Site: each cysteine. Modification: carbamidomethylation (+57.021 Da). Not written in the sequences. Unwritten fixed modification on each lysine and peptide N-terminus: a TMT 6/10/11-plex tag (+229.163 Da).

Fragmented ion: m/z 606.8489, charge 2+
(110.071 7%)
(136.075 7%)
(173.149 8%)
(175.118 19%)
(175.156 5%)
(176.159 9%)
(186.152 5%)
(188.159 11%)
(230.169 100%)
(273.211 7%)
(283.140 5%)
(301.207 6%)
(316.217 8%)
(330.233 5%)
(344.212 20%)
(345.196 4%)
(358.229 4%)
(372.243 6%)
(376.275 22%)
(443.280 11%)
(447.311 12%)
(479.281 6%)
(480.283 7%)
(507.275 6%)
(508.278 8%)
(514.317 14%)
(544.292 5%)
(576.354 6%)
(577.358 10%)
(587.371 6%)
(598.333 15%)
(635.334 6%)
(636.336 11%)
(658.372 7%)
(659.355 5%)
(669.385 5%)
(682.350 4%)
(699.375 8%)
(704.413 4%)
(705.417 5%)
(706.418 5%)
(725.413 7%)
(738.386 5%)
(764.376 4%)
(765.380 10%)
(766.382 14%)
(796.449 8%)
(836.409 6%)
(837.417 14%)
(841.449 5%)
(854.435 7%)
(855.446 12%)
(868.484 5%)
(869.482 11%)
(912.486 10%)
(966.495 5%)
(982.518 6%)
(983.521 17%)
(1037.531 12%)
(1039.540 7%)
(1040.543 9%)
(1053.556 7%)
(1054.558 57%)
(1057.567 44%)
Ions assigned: 175.118: y1 +R, 699.375: y7, 841.449: y9 +AA, 912.486: y10 +A, 301.207: b1 +A, 372.243: b2 +A, 443.280: b3 +A, 514.317: b4 +A, 725.413: b7 +PGG, 796.449: b8 +A, 682.350: y7-17, 273.211: a1, 598.333: precursor-17^2, 230.169: tag ion
Suggested sequence: AAAAPGGAIER (secure)
Modifications: only the fixed ones
Explained intensity: 31%
Bond coverage: 7 of 10
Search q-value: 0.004
Order not fixed by the main ion series: P5-G7, I9-E10

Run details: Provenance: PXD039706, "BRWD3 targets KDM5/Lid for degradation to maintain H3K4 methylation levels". Organism: Drosophila melanogaster. Sample details: material: embryos; time: 18-24 h after egg laying; extract: anti-HA immunoprecipitation; mixed conditions: BRWD3-HA IP and Oregon-R control IP, 3 replicates each. Proteins were digested with trypsin. Instrument and fragmentation method: Orbitrap Fusion, HCD.